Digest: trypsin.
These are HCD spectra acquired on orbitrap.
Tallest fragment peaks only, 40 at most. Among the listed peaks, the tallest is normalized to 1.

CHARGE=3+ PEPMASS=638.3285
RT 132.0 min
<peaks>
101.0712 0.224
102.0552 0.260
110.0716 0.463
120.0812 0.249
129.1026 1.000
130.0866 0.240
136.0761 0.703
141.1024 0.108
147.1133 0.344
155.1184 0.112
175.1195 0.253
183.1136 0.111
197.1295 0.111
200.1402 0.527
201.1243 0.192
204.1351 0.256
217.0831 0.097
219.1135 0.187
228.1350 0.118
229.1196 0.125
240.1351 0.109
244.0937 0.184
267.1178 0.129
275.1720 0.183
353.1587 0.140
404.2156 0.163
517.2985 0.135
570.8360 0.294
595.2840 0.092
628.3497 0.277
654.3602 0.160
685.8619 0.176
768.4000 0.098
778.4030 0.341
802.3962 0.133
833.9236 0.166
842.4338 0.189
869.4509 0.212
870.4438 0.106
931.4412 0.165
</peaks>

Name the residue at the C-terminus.
Lysine (K).

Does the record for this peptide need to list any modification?
No, none.

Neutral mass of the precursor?
1911.964 Da, calculated as (m/z − 1.00728) × 3.

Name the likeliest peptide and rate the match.
1) KQDLTSEEITNHIEAGK (99%)

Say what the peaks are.
y_1 147.1133, y_2 204.1351, y_3 275.1720, y_4 404.2156, y_5 517.2985, y_6 654.3602, y_7 768.4000, y_8 869.4509, b_7 802.3962, b_8 931.4412, y_1-H2O 129.1026, y_1-NH3 130.0866, b_2-NH3 240.1351, int(TNH) 353.1587, immonium Q 101.0712, immonium E 102.0552, immonium H 110.0716

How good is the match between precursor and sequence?
Compared with the calculated m/z (638.3252), the error amounts to +5.2 ppm.